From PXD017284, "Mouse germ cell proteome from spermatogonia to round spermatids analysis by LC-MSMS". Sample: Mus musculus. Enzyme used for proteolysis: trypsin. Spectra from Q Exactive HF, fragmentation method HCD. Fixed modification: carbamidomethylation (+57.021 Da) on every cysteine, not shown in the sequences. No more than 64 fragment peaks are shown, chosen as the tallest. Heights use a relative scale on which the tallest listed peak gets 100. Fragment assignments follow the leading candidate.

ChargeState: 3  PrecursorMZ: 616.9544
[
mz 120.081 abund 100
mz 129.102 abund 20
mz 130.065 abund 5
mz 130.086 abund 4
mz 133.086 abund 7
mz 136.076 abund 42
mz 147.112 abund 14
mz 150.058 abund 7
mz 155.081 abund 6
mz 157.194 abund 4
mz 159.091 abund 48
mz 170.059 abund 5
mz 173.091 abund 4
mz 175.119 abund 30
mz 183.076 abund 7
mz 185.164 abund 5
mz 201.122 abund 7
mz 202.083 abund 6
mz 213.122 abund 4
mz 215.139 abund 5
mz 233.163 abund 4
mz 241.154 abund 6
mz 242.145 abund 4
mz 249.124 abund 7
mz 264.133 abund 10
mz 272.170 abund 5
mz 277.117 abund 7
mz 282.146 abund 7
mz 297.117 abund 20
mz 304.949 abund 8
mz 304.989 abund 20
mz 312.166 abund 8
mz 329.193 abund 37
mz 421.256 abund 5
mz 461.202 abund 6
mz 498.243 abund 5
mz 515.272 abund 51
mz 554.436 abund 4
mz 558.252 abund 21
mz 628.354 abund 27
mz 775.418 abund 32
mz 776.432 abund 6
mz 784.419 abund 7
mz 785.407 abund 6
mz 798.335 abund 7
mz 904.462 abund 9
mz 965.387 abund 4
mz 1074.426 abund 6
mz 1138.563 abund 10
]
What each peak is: 120.081 [imm. F]; 515.272 [y(4)]; 159.091 [imm. W]; 329.193 [y(3)]; 775.418 [y(6)]; 175.119 [y(1)]; 628.354 [y(5)]; 558.252 [internal-PPSFE]; 297.117 [b(3)-18]; 1138.563 [y(9)]; 264.133 [internal-PPS-18]; 904.462 [y(7)]; 312.166 [y(3)-17]; 282.146 [internal-PPS]; 249.124 [internal-FE-28]; 277.117 [internal-FE]; 798.335 [b(8)]; 183.076 [b(2)-18]; 155.081 [internal-GP]; 461.202 [internal-PSFE]; 202.083 [internal-NS]; 1074.426 [b(10)]; 272.170 [y(2)]; 498.243 [y(4)-17]; 173.091 [a(2)]
Shortlist:
  EANSDPPSFEFLWGPR (secure, 99%)
Modifications: none; Elemental formula: C85H117N21O26; Calculated mass: 1847.8479 Da; Error: -3.5 ppm; Intensity explained: 70%; Backbone bonds with an ion: 9 of 15; From protein: Melanoma-associated antigen B4 (Mageb4, A2A9R3); Order not fixed by the main ion series: E1-P7